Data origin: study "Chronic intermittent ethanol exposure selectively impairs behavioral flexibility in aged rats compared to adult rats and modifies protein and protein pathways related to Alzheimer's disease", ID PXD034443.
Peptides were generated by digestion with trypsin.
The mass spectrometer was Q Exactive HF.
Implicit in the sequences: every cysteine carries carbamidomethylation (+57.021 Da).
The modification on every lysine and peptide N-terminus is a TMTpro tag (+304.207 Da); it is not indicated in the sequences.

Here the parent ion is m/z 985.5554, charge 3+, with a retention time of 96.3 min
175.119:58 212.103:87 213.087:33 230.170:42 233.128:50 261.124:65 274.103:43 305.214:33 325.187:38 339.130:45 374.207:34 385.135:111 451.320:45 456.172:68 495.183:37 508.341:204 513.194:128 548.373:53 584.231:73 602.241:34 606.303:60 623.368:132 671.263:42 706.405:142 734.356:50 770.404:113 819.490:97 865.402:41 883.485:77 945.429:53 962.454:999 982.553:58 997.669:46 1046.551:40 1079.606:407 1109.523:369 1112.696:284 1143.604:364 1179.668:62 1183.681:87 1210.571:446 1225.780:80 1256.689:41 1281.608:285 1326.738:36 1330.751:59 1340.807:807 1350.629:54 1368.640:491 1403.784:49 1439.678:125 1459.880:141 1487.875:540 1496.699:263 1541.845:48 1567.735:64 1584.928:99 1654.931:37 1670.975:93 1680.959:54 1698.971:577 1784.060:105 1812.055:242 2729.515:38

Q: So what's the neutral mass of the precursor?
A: Neutral mass = 3 × (m/z − 1.00728) = 2953.644 Da.

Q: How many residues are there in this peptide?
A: Number of residues: 17.

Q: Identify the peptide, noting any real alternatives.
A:
  FKLDLDFPNLPYLM[+15.9949]DGK, probability 0.99

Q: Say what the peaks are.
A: b6 1340.807, b9 1698.971, b7 1487.875, y7-CH4SO 1079.606, y7 1143.604, b4 1112.696, b10 1812.055, y2 508.341, y4-CH4SO 706.405, a7 1459.880, y3 623.368, y4 770.404, a10 1784.060, b8 1584.928, y5-CH4SO 819.490, a9 1670.975, b5 1225.780, y5 883.485, y6-CH4SO 982.553, b9-H2O 1680.959, y10-CH4SO 1403.784, b3 997.669, y1 451.320, y8 1256.689, y6 1046.551, internal-PNL 325.187, internal-LPY 374.207, intact tag 305.214

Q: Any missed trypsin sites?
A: The chain stayed uncut after K2, which makes 1.

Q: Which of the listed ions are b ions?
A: b3, b4, b5, b6, b7, b8, b9 and b10.